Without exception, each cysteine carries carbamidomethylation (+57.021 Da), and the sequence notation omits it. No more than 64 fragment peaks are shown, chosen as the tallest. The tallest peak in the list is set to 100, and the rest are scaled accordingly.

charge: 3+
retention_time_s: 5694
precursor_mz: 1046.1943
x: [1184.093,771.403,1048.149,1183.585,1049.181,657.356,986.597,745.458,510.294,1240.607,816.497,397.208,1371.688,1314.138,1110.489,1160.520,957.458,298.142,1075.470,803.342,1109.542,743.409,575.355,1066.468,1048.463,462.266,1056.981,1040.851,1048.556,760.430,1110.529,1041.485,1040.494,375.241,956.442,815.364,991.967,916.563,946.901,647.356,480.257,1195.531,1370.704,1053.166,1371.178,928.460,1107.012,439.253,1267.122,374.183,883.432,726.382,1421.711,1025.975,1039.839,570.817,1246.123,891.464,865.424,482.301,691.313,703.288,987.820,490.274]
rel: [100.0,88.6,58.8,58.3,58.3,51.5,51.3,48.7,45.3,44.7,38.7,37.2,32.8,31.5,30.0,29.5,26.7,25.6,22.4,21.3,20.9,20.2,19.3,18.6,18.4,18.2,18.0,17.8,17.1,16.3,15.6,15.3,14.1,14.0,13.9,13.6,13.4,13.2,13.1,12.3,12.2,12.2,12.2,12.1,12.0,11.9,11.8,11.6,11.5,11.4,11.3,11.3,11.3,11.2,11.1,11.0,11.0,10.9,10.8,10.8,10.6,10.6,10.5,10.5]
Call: APEVLFNPELIGEECEGIHEILSGSIQR - highly likely
Calculated monoisotopic mass: 3135.5547 Da | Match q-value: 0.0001 | Order not shown by the fragments: A1-E3, P8-I11, G12-I21, S23-R28
Identified fragments:
b_3	298.142
b_4	397.208
PEVL internal	439.253
a_5	482.301
b_5	510.294
y_6	647.356
b_6	657.356
y_7-NH3	743.409
y_7	760.430
b_7	771.403
y_17^2+	957.458
y_21^2+	1183.585
y_21^2+ 13C	1184.093
y_22^2+	1240.607
y_23^2+	1314.138
y_24^2+	1370.704
y_13-NH3	1421.711

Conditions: Sample from Adineta vaga. The sample: material: whole animal soluble protein extract. Digest: trypsin. The instrument used was timsTOF Pro.